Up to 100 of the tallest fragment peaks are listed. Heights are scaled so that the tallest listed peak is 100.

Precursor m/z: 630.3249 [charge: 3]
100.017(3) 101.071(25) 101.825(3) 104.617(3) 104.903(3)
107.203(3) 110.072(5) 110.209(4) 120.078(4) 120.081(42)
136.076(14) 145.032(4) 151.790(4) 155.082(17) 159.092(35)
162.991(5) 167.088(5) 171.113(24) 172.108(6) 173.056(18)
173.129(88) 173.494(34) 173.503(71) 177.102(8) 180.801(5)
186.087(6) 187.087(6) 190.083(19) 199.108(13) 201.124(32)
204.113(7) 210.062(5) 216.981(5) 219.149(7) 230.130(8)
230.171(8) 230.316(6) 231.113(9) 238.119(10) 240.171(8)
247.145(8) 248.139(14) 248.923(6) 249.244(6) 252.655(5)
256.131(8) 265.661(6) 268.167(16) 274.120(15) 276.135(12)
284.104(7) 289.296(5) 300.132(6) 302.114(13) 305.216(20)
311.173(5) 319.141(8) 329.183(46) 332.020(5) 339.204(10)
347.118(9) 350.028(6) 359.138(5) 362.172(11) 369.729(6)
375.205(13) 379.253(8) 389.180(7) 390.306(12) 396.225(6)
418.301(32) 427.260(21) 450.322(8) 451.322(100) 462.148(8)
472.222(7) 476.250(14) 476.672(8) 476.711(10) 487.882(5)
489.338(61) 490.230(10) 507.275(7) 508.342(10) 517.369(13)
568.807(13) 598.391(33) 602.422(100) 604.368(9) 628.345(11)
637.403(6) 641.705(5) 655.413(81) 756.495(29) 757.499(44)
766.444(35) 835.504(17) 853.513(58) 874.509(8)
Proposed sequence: SIQFVDWC[+57.0215]PTGFK[+304.2071]
How sure: 0.99
Modifications: carbamidomethylation on C8 and a TMTpro tag on K13; Matched intensity: 43%; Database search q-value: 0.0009; Precursor neutral mass: 1887.953 Da; Order taken from the database: S1-I2, V5-W7, P9-T10
Labelled peaks: {"immonium Q": 101.071, "immonium F": 120.081, "immonium W": 159.092, "a2": 173.129, "b2": 201.124, "internal-PTG-H2O": 238.119, "internal-PTG": 256.131, "tag ion": 305.216, "b3-H2O": 311.173, "b3": 329.183, "internal-C[+57.0215]PT": 359.138, "internal-FVD": 362.172, "y4-H2O²⁺": 369.729, "internal-QFV": 375.205, "y5²⁺": 427.260, "y1": 451.322, "internal-DWC[+57.0215]": 462.148, "b4": 476.250, "internal-QFVD": 490.230, "y6²⁺": 507.275, "y2": 598.391, "y3-H2O": 637.403, "y3": 655.413, "y5-H2O": 835.504, "y5": 853.513}

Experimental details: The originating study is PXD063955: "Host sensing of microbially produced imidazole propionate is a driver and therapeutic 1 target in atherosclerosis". Origin (species): Mus musculus. Digestion was done with trypsin. Instrument used: Orbitrap Fusion. Fragmentation used: HCD.